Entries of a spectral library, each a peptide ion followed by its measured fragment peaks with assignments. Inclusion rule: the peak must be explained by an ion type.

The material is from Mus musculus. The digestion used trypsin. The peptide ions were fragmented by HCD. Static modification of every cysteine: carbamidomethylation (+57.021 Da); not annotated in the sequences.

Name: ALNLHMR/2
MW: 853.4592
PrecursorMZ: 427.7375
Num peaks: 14
86.097 753 immonium L/I
87.056 86 immonium N
110.071 440 immonium H
112.087 68 immonium R-NH3
157.133 622 a_2
158.092 79 y_1-NH3
175.119 999 y_1
185.128 148 b_2
299.171 78 b_3
306.158 99 y_2
335.675 78 y_5^2
443.218 172 y_3
556.300 77 y_4
670.343 145 y_5
How sure: 0.98